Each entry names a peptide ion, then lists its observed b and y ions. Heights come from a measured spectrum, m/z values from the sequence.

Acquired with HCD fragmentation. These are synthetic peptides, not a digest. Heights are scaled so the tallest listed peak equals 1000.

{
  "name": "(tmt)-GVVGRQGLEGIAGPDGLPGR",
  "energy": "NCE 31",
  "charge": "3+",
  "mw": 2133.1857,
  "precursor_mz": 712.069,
  "peaks": [[499.299, 50, "y5"], [563.333, 10, "b9²⁺"], [683.904, 10, "b12²⁺"], [712.415, 1000, "b13²⁺"], [818.454, 70, "b15²⁺"], [903.507, 20, "b17²⁺"]]
}

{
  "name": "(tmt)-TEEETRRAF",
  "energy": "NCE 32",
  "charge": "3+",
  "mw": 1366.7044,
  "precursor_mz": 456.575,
  "peaks": [[166.086, 110, "y1"], [237.123, 20, "y2"], [275.166, 10, "y4²⁺"], [325.690, 1000, "y5²⁺"], [331.218, 110, "b1"], [390.212, 220, "y6²⁺"], [393.224, 90, "y3"], [454.733, 270, "y7²⁺"], [460.260, 540, "b2"], [488.251, 30, "b6²⁺"], [519.254, 40, "y8²⁺"], [566.301, 30, "b7²⁺"], [589.303, 540, "b3"], [650.373, 10, "y5"], [718.346, 540, "b4"], [819.393, 10, "b5"]]
}

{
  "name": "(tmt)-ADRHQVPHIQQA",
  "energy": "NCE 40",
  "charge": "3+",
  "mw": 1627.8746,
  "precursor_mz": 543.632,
  "peaks": [[218.114, 40, "y2"], [286.671, 20, "b3²⁺"], [301.207, 10, "b1"], [355.201, 60, "b4²⁺"], [396.722, 20, "y7²⁺"], [416.234, 70, "b2"], [419.230, 290, "b5²⁺"], [460.751, 30, "y8²⁺"], [468.764, 580, "b6²⁺"], [517.291, 330, "b7²⁺"], [585.820, 1000, "b8²⁺"], [642.362, 70, "b9²⁺"], [693.368, 20, "y6"], [706.391, 30, "b10²⁺"], [709.394, 20, "b4"], [837.453, 50, "b5"], [920.495, 30, "y8"], [936.521, 150, "b6"], [1170.633, 20, "b8"]]
}

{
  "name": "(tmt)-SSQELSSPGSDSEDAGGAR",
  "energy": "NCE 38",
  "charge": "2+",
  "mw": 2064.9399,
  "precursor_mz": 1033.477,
  "peaks": [[175.119, 190, "y1"], [246.156, 30, "y2"], [303.178, 30, "y3"], [317.202, 190, "b1"], [360.199, 80, "y4"], [404.234, 140, "b2"], [431.236, 1000, "y5"], [532.293, 210, "b3"], [546.263, 130, "y6"], [559.739, 10, "y12²⁺"], [661.335, 510, "b4"], [675.306, 30, "y7"], [762.338, 490, "y8"], [774.419, 280, "b5"], [861.452, 230, "b6"], [877.365, 40, "y9"], [948.484, 220, "b7"], [964.397, 20, "y10"], [1021.418, 40, "y11"], [1118.471, 280, "y12"], [1189.590, 20, "b10"], [1205.503, 110, "y13"], [1292.535, 170, "y14"], [1304.617, 70, "b11"], [1405.619, 80, "y15"], [1534.662, 20, "y16"], [1635.718, 40, "b14"]]
}